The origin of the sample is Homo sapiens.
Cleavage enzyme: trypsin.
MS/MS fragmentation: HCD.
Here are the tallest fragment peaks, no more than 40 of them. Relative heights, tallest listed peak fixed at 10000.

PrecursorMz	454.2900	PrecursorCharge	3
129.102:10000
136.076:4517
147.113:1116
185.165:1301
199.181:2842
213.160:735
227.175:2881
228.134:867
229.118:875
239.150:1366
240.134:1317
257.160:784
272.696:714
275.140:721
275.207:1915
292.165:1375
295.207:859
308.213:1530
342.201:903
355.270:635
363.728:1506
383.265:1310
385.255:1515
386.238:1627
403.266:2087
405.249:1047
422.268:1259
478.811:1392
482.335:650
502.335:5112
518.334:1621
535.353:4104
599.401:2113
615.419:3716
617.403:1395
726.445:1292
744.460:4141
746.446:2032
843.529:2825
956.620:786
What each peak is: 147.113 -> y(1)+ +K; 275.207 -> y(2)+ +K; 403.266 -> y(3)+ +Q; 502.335 -> y(4)+ +V; 615.419 -> y(5)+ +L; 308.213 -> y(5)++; 744.460 -> y(6)+ +E; 843.529 -> y(7)+ +V; 422.268 -> y(7)++; 956.620 -> y(8)+ +L; 478.811 -> y(8)++; 535.353 -> y(9)++ +L; 599.401 -> y(10)++ +K; 292.165 -> b(2)+ +YK; 405.249 -> b(3)+ +L; 518.334 -> b(4)+ +L; 617.403 -> b(5)+ +V; 746.446 -> b(6)+ +E; 129.102 -> y(1)-H2O+; 385.255 -> y(3)-H2O+; 386.238 -> y(3)-NH3+; 726.445 -> y(6)-H2O+; 363.728 -> y(6)-H2O++; 275.140 -> b(2)-NH3+; 185.165 -> internal-LV-CO; 199.181 -> internal-LL-CO; 213.160 -> internal-LV; 227.175 -> internal-LL; 228.134 -> internal-VQ; 229.118 -> internal-VE; 257.160 -> internal-QK; 342.201 -> internal-LVE; 355.270 -> internal-KLL; 136.076 -> immonium Y
Matches:
1. YKLLVELVQKK (99%)
Mods: none
Theoretical neutral mass: 1359.8490 Da
Intensity explained: 92%
Bond coverage: 10 of 10
Protein match: DnaJ homolog subfamily C member 1 (DNAJC1, Q96KC8)